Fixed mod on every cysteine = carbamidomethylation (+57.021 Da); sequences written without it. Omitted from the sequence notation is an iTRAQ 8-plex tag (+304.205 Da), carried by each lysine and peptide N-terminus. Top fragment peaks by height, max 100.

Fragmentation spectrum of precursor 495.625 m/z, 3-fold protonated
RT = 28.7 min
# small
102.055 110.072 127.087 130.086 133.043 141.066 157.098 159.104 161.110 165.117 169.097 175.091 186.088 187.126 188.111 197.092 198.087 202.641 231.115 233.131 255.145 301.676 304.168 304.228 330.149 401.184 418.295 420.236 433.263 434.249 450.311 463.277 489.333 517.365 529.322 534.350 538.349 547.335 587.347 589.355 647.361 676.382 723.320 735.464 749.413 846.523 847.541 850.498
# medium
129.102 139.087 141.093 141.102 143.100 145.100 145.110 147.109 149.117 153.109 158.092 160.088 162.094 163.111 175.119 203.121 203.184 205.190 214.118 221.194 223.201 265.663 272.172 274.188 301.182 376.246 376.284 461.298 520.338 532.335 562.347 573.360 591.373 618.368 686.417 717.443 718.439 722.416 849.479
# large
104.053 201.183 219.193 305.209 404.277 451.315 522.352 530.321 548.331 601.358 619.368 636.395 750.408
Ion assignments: 104.053 = imm(M) | 158.092 = internal NA-CO | 186.088 = internal NA | 203.121 = internal MV-CO | 214.118 = internal VN | 231.115 = internal MV | 305.209 = intact tag | 376.284 = a1 | 404.277 = b1 | 451.315 = y1 | 461.298 = b2 | 520.338 = a3 | 522.352 = y2 | 530.321 = b3-H2O | 548.331 = b3 | 591.373 = a4 | 601.358 = b4-H2O | 619.368 = b4 | 636.395 = y3 | 718.439 = y4-NH3 | 722.416 = a5 | 735.464 = y4 | 750.408 = b5 | 849.479 = b6
Suggested sequence: VGSAMVNAK
Estimated probability: 99%
PTMs: only the fixed ones | Elemental formula: C50[13C]14H113N17[15N]2O18S | Protein match: Coagulation factor XIII A chain (F13A1, P00488) | Residues: 262-270

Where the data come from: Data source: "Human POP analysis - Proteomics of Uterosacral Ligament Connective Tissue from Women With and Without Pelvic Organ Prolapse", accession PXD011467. Organism(s): Homo sapiens. Experimental condition: material: uterosacral ligament connective tissue. Digest: trypsin. Mass spectrometer used: Q Exactive.